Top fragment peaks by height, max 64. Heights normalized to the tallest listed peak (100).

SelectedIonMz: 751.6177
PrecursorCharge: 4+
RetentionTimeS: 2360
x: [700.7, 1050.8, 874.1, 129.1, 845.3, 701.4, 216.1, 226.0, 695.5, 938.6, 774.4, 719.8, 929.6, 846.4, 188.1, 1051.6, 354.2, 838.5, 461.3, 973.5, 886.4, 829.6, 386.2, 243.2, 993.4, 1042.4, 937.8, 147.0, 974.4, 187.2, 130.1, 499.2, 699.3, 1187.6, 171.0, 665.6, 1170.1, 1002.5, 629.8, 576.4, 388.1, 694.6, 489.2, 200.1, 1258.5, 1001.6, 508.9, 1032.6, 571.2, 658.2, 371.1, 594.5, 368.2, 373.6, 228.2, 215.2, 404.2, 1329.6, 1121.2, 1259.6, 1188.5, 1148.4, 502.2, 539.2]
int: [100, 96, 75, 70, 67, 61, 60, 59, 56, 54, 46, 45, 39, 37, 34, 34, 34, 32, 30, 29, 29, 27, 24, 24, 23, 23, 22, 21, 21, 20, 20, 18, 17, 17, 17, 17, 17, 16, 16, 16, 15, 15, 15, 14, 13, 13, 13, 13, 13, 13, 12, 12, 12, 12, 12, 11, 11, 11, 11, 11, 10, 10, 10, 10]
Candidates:
#1 NTSTINN(deam)GTPQQAQSMAATIKPGDDWKK (0.55)
#2 NTSTINNGTPQQ(deam)AQSMAATIKPGDDWKK (0.20)
#3 NTSTINNGTPQ(deam)QAQSMAATIKPGDDWKK (0.10)
#4 NTSTIN(deam)NGTPQQAQSMAATIKPGDDWKK (0.05)
The site of the modification is ambiguous.
Taxon: Mus musculus; Measured neutral mass: 3002.442 Da
Identified fragments, assuming the first: 129.1 is y1-H2O, 147.0 is y1, 188.1 is a2, 216.1 is b2, 386.2 is b4-H2O, 404.2 is b4, 461.3 is y3, 489.2 is a5, 499.2 is b5-H2O, 576.4 is y4, 594.5 is y10^2+, 665.6 is y12^2+, 700.7 is y19^3+, 719.8 is b14-H2O^2+, 774.4 is y14^2+, 838.5 is y15^2+, 845.3 is y7, 846.4 is y7 isotope, 874.1 is y16^2+, 886.4 is b9-H2O, 937.8 is y17^2+, 973.5 is y8, 974.4 is y8 isotope, 1001.6 is b10, 1050.8 is y19^2+, 1187.6 is y10, 1188.5 is y10 isotope, 1258.5 is y11, 1259.6 is y11 isotope, 1329.6 is y12

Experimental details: The proteins were cleaved with trypsin. The instrument was Orbitrap Fusion, and the fragmentation method was HCD. Fragment tolerance: 0.5 m/z.